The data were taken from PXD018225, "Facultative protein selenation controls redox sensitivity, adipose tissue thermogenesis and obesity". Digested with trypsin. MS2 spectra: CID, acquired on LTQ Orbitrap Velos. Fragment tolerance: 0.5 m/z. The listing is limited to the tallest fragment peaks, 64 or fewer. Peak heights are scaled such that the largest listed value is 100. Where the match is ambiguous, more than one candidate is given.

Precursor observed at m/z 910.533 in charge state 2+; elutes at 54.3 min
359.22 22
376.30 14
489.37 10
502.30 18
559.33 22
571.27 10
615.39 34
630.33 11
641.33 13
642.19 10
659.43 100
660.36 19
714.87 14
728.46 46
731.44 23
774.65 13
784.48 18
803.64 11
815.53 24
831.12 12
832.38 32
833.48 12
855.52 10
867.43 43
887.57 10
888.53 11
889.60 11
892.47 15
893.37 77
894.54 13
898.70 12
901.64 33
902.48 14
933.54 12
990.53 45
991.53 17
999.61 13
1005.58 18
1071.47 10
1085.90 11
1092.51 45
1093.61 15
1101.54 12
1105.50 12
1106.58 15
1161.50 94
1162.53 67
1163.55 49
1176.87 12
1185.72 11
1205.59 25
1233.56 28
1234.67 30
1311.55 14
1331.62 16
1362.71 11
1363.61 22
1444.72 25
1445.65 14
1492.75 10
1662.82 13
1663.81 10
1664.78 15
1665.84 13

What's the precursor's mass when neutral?
The m/z less the proton mass (1.00728), all multiplied by 2, is 1819.051 Da.

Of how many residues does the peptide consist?
Length: 14 residues.

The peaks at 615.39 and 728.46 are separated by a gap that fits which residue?
The step is 113.07; leucine or isoleucine (L/I) has residue mass 113.08 and matches it.

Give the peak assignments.
376.30: y1 +K[TMT6plex]
489.37: y2 +L
659.43: y4 +GL
1005.58: y8
1092.51: y9 +S
1205.59: y10 +L
502.30: b3 +[TMT6plex]-GSQ
615.39: b4 +L
728.46: b5 +L
815.53: b6 +S
1161.50: b10
1331.62: b12 +GL
1444.72: b13 +L
359.22: y1-17
901.64: precursor-18^2
660.36: y4 M+1
1093.61: y9 M+1
1162.53: b10 M+1
1445.65: b13 M+1

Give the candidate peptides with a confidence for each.
[TMT6plex]-GSQLLSSGSDGLLK[TMT6plex] - 99%

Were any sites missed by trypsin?
None present.

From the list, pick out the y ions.
y1, y2, y4, y8, y9 and y10.